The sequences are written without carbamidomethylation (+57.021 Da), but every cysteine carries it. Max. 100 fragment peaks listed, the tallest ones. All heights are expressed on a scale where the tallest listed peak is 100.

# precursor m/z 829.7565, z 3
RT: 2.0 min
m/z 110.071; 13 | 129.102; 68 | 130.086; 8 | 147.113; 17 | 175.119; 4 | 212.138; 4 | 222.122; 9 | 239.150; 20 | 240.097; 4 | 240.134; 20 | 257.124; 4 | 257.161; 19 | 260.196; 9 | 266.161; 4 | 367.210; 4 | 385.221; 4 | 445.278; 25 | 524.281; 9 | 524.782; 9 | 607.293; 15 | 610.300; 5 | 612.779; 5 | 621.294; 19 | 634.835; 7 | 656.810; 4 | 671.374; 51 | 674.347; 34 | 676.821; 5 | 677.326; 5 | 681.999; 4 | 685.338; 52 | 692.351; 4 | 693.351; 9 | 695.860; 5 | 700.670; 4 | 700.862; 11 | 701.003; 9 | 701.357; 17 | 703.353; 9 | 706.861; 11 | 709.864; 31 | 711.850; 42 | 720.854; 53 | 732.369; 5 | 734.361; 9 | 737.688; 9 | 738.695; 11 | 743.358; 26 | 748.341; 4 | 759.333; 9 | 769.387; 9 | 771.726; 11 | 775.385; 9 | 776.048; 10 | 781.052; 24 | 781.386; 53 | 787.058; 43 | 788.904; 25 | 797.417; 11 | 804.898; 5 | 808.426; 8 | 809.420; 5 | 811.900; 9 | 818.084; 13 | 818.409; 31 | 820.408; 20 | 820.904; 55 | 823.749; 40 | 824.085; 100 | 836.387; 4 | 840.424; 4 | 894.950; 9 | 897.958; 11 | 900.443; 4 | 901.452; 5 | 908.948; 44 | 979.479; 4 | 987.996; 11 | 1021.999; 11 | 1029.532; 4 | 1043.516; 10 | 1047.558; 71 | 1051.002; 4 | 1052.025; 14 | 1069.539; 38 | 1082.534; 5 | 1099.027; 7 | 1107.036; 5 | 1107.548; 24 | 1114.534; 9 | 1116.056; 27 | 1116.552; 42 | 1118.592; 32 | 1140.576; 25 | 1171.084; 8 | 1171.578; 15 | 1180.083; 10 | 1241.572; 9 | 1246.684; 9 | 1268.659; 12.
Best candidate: no reliable match
Observed mass: 2486.248 Da

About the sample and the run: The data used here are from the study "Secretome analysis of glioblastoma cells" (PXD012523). Sample origin: Homo sapiens. Conditions of this sample: strain: LN308 glioblastoma cell line; material: conditioned medium (secretome); medium: serum-free DMEM; extract: ethanol-precipitated proteins, tryptic digest. The digestion used trypsin. Precursors were fragmented using HCD; instrument: Q Exactive.